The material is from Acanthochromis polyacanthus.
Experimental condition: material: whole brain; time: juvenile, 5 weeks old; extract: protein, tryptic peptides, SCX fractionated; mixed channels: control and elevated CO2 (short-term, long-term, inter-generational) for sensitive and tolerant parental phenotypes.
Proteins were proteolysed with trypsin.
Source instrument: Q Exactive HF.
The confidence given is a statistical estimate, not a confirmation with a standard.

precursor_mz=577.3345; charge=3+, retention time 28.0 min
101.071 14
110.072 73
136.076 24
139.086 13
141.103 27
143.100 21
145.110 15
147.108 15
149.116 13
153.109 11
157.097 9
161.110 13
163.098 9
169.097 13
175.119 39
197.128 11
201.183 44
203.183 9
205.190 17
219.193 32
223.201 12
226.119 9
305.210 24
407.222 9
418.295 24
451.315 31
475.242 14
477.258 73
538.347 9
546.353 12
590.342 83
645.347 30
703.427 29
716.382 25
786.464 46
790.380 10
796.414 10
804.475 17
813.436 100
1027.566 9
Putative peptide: (itraq8)-GDLITLPAGIYHR
Reliability: 0.99
Mods: an iTRAQ 8-plex tag on the N-terminus
Molecular formula: C72[13C]7H128N21[15N]O21
Calculated mass: 1728.9830 Da
Precursor error: -0.7 ppm
Share of listed intensity explained: 66%
Bonds covered: 9 of 12
Protein match: Acireductone dioxygenase (ADI1, A0A3Q1FXE7)
Position in protein: 123-135
Species: Acanthochromis polyacanthus
Measured neutral mass: 1728.982 Da
Stretches of unproven order: G1-D2, G9-I10, Y11-H12
Peak identities:
* 110.072 = immonium H
* 136.076 = immonium Y
* 141.103 = internal-PA-CO
* 169.097 = internal-PA
* 175.119 = y1
* 226.119 = internal-PAG
* 305.210 = whole tag
* 407.222 = y7(2+)
* 475.242 = y3
* 477.258 = b2
* 590.342 = b3
* 645.347 = y5
* 703.427 = b4
* 716.382 = y6
* 786.464 = b5-H2O
* 796.414 = y7-NH3
* 804.475 = b5
* 813.436 = y7
* 1027.566 = y9